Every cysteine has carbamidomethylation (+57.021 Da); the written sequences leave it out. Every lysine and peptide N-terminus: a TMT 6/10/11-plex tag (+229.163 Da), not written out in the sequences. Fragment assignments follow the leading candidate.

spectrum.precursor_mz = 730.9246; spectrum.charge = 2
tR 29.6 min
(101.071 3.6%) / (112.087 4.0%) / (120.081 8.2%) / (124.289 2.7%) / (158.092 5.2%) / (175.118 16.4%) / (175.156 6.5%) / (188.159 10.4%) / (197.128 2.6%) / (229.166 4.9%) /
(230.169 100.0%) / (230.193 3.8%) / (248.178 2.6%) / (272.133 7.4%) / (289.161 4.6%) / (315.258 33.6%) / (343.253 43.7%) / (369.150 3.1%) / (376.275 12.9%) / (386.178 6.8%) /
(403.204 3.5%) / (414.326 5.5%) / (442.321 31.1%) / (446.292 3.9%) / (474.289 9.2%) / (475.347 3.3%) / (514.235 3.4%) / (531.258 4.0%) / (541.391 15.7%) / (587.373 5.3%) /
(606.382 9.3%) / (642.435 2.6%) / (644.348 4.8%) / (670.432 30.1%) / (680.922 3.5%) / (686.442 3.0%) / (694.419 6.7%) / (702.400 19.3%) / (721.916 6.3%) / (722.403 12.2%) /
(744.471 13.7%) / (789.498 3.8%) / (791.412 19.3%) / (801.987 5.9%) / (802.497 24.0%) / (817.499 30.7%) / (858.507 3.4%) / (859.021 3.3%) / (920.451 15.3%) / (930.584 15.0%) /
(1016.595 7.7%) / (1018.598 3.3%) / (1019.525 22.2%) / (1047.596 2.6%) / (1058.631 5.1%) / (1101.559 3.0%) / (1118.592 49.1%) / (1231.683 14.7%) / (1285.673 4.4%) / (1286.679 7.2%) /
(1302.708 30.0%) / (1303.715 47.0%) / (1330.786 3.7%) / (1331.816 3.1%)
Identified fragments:
175.12	y1 +R
289.16	y2 +N
403.20	y3 +N
531.26	y4 +Q
644.35	y5 +L
791.41	y6 +F
920.45	y7 +E
1019.53	y8 +V
1118.59	y9 +V
343.25	b1 +I
442.32	b2 +V
541.39	b3 +V
670.43	b4 +E
817.50	b5 +F
930.58	b6 +L
158.09	y1-NH3
272.13	y2-NH3
386.18	y3-NH3
514.24	y4-NH3
1101.56	y9-NH3
315.26	a1
414.33	a2
642.44	a4
721.92	precursor-H2O++
722.40	precursor-NH3++
101.07	immonium Q
112.09	immonium R-NH3
120.08	immonium F
230.17	intact tag
Possible identities:
1. IVVEFLQNNR: 99%
Matched intensity: 63%
Bonds covered: 9 of 9
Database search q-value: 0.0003
Species: Gallus gallus
Observed mass: 1459.835 Da

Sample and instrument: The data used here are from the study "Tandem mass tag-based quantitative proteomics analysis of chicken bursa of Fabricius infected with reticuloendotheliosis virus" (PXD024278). The biological source of the sample is Gallus gallus. Sample conditions: strain: specific-pathogen-free chicken; material: bursa of Fabricius; fraction: 5. Digestion protease: trypsin. Instrument used: Q Exactive Plus. Fragmentation used: HCD.